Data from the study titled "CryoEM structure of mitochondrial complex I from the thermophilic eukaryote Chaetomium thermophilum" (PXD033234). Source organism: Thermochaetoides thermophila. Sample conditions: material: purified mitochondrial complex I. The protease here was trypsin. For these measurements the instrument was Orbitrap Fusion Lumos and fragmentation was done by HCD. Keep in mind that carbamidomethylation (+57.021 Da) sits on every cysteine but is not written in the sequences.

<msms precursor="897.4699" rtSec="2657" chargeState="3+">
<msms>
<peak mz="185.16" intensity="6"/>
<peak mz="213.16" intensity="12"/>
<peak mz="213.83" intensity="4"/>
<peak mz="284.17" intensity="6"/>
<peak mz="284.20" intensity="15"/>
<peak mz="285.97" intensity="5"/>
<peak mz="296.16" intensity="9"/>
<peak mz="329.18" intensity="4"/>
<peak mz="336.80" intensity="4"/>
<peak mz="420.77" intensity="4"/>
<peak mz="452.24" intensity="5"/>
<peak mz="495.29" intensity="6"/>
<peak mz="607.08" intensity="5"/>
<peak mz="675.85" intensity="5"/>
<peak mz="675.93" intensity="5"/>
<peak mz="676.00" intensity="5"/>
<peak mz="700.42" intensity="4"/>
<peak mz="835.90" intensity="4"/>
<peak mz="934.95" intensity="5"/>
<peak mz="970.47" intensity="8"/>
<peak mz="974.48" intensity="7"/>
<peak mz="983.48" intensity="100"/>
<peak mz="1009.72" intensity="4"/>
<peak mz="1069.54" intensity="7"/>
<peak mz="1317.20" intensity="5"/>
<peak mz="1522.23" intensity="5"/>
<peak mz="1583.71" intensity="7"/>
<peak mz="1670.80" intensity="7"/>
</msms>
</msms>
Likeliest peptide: VLALTGGLPPTPSGQTMVTGQWDVHK
ID confidence: probable
Modified residues: none
Elemental formula: C120H192N32O36S
Calculated monoisotopic mass: 2689.3898 Da
Explained intensity: 72%
Cleavages seen: 8 of 25
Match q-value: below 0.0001
From protein: NADH-ubiquinone oxidoreductase-like protein (CTHT_0063510, G0SEF0)
Residues: 152-177
Organism: Chaetomium thermophilum
Order not shown by the fragments: V1-L2, L4-L8, P10-T11, P12-M17, T19-V24, H25-K26
Fragment matches: 284.17 -> y2, 970.47 -> y8, 1069.54 -> y9, 1670.80 -> y15, 835.90 -> y15^2+, 934.95 -> y17^2+, 983.48 -> y18^2+, 213.16 -> b2, 284.20 -> b3, 974.48 -> y18-H2O^2+, 185.16 -> a2, 296.16 -> internal-PPT, 329.18 -> internal-LTGG